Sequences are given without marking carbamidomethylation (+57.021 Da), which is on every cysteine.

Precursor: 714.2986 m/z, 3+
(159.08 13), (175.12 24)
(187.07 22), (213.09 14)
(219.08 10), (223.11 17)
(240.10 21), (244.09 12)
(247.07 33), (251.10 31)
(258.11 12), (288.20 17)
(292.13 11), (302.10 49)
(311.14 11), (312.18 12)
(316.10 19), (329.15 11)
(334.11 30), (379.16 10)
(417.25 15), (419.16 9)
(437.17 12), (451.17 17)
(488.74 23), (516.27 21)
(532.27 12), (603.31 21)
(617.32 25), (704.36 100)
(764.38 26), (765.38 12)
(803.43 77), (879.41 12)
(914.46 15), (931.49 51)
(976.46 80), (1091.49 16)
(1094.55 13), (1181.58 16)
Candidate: ADDYEQAEQDPDFTGFHR - 0.99
Elemental formula: C92H125N25O35 | Theoretical neutral mass: 2139.8770 Da | Share of listed intensity explained: 36% | Source protein: Imelysin-like domain-containing protein (Pden_1736, A1B2T9) | Location: 100-117 | Organism: Paracoccus denitrificans | Order taken from the database: A1-D2, Y4-Q9, G15-F16
Peaks accounted for:
y8: 976.46
b3: 302.10
y6: 764.38
y5: 617.32
y1: 175.12
y8++: 488.74
b2: 187.07
y4: 516.27
y9: 1091.49
a2: 159.08
y2: 312.18
y7: 879.41
int EQA: 329.15
int EQA-H2O: 311.14

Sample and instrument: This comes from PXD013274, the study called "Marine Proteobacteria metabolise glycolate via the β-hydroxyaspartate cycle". The sample analysed here came from Paracoccus denitrificans PD1222. Sample details: strain: PD1222; material: cells; time: mid-exponential phase; extract: SDS lysate, tryptic peptides (SP3). The proteins were cleaved with trypsin. Mass spectrometer: Q Exactive.